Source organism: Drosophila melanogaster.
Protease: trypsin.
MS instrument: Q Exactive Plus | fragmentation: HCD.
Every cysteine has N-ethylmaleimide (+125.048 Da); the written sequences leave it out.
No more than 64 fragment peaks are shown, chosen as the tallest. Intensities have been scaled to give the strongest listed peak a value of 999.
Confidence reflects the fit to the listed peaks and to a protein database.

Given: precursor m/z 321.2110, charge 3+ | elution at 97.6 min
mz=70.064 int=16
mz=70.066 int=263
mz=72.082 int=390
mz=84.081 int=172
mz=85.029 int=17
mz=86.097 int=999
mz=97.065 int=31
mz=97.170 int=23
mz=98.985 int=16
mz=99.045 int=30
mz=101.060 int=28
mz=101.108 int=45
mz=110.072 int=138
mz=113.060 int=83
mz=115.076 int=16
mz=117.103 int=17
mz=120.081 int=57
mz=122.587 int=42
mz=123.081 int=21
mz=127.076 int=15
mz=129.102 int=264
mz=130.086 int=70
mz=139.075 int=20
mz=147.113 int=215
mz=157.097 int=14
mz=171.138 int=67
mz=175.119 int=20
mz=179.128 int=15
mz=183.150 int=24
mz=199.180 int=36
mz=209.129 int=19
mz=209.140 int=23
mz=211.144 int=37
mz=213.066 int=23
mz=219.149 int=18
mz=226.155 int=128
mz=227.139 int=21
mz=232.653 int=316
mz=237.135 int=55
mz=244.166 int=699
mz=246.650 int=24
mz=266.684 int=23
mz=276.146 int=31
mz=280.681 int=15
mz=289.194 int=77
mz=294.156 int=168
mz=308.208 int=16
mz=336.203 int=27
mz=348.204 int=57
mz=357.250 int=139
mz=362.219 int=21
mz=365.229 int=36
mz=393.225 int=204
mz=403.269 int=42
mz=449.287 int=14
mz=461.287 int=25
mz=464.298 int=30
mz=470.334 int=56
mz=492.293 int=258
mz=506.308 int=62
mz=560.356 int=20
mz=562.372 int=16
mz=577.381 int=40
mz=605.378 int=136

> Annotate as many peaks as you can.
147.113 -> y1; 244.166 -> y2; 122.587 -> y2++; 357.250 -> y3; 179.128 -> y3++; 470.334 -> y4; 403.269 -> y7++; 157.097 -> b2; 294.156 -> b3; 393.225 -> b4; 492.293 -> b5; 246.650 -> b5++; 605.378 -> b6; 130.086 -> y1-NH3; 226.155 -> y2-H2O; 227.139 -> y2-NH3; 276.146 -> b3-H2O; 129.102 -> a2; 365.229 -> a4; 464.298 -> a5; 577.381 -> a6; 183.150 -> internal-LP-CO; 209.140 -> internal-VH-CO; 211.144 -> internal-LP; 237.135 -> internal-VH; 336.203 -> internal-VHV; 449.287 -> internal-HVVL; 70.066 -> imm. P; 72.082 -> imm. V; 84.081 -> imm. K-NH3; 86.097 -> imm. L/I; 101.108 -> imm. K; 110.072 -> imm. H

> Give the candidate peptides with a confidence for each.
GVHVVLLPK
Assignment confidence: almost certain
Other candidates: n/a